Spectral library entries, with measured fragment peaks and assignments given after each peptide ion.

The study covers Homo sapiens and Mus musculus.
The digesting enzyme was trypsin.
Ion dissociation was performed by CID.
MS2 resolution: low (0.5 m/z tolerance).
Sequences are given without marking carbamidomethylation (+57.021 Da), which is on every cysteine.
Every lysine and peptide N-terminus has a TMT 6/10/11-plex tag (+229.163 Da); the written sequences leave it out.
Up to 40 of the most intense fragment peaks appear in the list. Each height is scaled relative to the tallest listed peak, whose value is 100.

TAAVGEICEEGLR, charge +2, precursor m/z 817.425
(288.11,5) [y2]
(331.26,5) [b1]
(345.14,8) [y3]
(376.29,5)
(402.13,6) [b2]
(465.01,5)
(473.12,18) [b3]
(474.01,8)
(572.26,10) [b4]
(668.77,6)
(748.54,5)
(749.52,16)
(758.22,10) [b6]
(759.28,11)
(763.32,5) [y6]
(785.40,100)
(795.28,5)
(796.69,5)
(799.41,8)
(800.05,5)
(808.60,18) [p-H2O++]
(835.48,5)
(871.29,5) [b7]
(876.34,15) [y7]
(953.26,6)
(973.59,5)
(1062.32,23) [y9]
(1063.25,10) [y9 isotope]
(1138.49,7)
(1148.45,7)
(1160.25,8) [b9]
(1161.27,11) [y10]
(1232.49,11) [y11]
(1289.40,12) [b10]
(1303.31,7) [y12]
(1304.31,6) [y12 isotope]
(1346.22,5)
(1475.26,5)
(1476.25,9)
(1478.20,5)
Posterior probability: 99%

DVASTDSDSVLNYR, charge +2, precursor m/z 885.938
(345.19,25) [b1]
(416.22,15) [a2]
(444.15,25) [b2]
(515.19,29) [b3]
(565.26,10) [y4]
(594.50,8)
(602.24,9) [b4]
(751.32,100) [y6]
(752.28,29) [y6 isotope]
(777.26,18)
(818.28,88) [b6]
(819.30,25) [b6 isotope]
(822.29,51)
(853.78,88)
(854.47,82)
(856.08,8)
(863.93,12)
(867.50,16)
(868.21,13)
(868.96,11)
(877.17,47) [p-H2O++]
(953.36,83) [y8]
(954.34,29) [y8 isotope]
(1020.26,67) [b8]
(1021.47,27)
(1107.39,9) [b9]
(1169.32,13) [y10]
(1188.14,8)
(1206.42,9) [b10]
(1256.20,25) [y11]
(1257.37,15) [y11 isotope]
(1319.53,13) [b11]
(1327.21,34) [y12]
(1328.29,15) [y12 isotope]
(1426.38,19) [y13]
(1541.82,9)
(1613.22,12)
(1614.03,8)
(1615.08,12)
(1616.33,13)
Posterior probability: 99%

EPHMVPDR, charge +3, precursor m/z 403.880
(175.13,11) [y1]
(230.10,5)
(231.01,3)
(235.10,9)
(283.22,36)
(297.22,51) [b3++]
(325.02,3)
(331.15,3) [a1]
(348.68,4)
(358.01,3)
(359.11,66) [b1]
(360.16,7) [b1 isotope]
(362.66,31) [b4++]
(376.13,4)
(377.68,10) [y6++]
(382.74,12)
(385.86,3)
(387.06,31) [y3]
(388.05,10) [y3 isotope]
(389.30,4)
(392.22,4)
(394.94,20)
(397.90,22) [p-H2O+++]
(412.31,11) [b5++]
(417.26,8) [y7-H2O++]
(426.20,100) [y7++]
(431.03,2)
(456.16,2) [b2]
(486.15,20) [y4]
(487.20,3) [y4 isotope]
(518.18,13) [b7++]
(593.20,14) [b3]
(594.24,2) [b3 isotope]
(617.21,26) [y5]
(618.37,7) [y5 isotope]
(648.20,3)
(649.21,4)
(650.20,3)
(651.15,4)
(652.25,4)
Posterior probability: 99%